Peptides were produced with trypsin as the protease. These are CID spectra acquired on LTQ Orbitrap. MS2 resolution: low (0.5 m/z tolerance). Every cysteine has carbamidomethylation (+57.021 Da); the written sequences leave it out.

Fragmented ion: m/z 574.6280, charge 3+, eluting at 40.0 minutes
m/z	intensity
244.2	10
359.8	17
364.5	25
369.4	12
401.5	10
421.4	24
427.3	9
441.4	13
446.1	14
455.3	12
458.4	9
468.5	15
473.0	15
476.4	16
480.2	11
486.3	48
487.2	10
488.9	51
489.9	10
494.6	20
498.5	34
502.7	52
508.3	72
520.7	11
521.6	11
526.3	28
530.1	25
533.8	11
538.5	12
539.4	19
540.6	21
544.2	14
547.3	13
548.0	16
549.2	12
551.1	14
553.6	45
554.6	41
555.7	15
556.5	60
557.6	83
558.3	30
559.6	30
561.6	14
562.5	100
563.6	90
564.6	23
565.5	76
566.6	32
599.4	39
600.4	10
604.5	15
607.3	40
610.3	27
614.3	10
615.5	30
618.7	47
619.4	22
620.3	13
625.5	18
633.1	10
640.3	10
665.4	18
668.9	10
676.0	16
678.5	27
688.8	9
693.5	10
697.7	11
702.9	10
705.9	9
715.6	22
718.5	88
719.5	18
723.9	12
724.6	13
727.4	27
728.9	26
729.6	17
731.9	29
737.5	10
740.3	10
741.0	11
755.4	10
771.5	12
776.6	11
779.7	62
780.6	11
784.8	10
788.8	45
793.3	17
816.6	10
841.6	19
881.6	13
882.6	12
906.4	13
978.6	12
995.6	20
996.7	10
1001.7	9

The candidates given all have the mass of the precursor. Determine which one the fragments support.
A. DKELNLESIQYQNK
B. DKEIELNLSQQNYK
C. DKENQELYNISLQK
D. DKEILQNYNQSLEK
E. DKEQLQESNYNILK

Answer: D
Looking at matched b and y ions, we get 11 for A, 11 for B, 11 for C, 22 for D and 9 for E.

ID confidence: very strong, 99%
Peak identities:
  562.5 y9++
  718.5 y6
  502.7 b8++
  486.3 b4
  618.7 y10++
  788.8 b13++
  599.4 b5
  498.5 y8++
  727.4 b6
  364.5 b6++
  421.4 b7++
  995.6 y8
  841.6 b7
  719.5 y6 13C
  476.4 y4
  604.5 y5
  441.4 y7++
  881.6 y7
  723.9 b12++
  487.2 b4 13C
  600.4 b5 13C
  996.7 y8 13C
  244.2 b2